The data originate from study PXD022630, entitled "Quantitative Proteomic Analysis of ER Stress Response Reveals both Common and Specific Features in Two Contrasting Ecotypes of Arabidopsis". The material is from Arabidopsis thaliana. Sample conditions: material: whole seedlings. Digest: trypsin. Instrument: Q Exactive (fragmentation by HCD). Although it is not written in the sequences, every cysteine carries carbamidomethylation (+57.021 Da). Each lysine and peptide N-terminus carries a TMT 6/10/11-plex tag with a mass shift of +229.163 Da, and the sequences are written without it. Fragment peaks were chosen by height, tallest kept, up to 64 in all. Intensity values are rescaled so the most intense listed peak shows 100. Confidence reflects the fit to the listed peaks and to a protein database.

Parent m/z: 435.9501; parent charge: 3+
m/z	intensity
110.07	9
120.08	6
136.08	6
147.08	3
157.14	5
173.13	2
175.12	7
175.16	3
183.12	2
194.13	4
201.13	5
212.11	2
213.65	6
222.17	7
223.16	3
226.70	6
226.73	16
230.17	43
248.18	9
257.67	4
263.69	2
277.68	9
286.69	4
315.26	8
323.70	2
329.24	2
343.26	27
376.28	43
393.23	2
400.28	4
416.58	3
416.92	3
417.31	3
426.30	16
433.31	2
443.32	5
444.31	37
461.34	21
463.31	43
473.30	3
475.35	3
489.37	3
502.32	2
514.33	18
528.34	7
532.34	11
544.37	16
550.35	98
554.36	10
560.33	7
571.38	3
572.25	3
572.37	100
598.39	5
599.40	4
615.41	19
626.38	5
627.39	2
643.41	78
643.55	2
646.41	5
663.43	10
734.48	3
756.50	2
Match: LTQALSSK 0.99
PTMs: only the fixed ones
Molecular formula: C52[13C]8H106N12[15N]2O17
Monoisotopic mass: 1304.8069 Da
Precursor mass error: +16.5 ppm
Share of listed intensity explained: 73%
Bond coverage: 7 of 7
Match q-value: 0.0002
Neutral mass: 1304.828 Da
Order taken from the database: none
Annotation: [(572.37, "b3"), (550.35, "y3"), (643.41, "b4"), (376.28, "y1"), (463.31, "y2"), (230.17, "tag ion"), (444.31, "b2"), (343.26, "b1"), (615.41, "a4"), (426.30, "b2-H2O"), (544.37, "a3"), (532.34, "y3-H2O"), (663.43, "y4"), (554.36, "b3-H2O"), (315.26, "a1"), (201.13, "int. LS"), (646.41, "y4-NH3"), (626.38, "b4-NH3"), (734.48, "y5"), (223.16, "y2-H2O(2+)"), (173.13, "int. LS-CO"), (756.50, "b5"), (627.39, "b4-NH3+i"), (183.12, "int. LS-H2O")]